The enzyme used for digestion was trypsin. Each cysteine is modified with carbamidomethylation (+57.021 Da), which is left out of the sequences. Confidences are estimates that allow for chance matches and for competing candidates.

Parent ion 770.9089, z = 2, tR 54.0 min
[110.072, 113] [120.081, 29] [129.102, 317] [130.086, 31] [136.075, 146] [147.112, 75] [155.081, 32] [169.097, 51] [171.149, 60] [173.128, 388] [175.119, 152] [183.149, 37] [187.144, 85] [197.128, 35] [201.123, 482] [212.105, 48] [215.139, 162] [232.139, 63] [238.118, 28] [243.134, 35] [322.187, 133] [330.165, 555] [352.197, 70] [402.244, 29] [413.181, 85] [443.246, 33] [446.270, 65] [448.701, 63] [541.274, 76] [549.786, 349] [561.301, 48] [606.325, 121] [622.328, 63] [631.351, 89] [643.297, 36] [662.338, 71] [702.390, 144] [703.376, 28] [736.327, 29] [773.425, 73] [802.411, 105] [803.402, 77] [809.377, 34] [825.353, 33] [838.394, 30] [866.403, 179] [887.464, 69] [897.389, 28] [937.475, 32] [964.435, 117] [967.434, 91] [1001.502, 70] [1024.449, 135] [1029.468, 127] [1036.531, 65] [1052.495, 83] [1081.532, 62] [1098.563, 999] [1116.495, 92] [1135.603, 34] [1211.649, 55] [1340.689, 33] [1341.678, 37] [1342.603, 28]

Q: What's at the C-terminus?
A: Arginine, R.

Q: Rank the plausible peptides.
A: TVELPNNAATQGAVR
Estimated probability: 0.99

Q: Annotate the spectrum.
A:
173.128,a2
175.119,y1
201.123,b2
215.139,int(EL-28)
243.134,int(EL)
330.165,b3
402.244,y4
443.246,b4
541.274,y11-17^2
549.786,y11^2
606.325,y12^2
631.351,y6
662.338,y13-17^2
702.390,y7
773.425,y8
887.464,y9
1001.502,y10
1081.532,y11-17
1098.563,y11
1211.649,y12
1340.689,y13

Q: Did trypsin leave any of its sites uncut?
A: Missed sites: 0.

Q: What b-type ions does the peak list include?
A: b2, b3 and b4.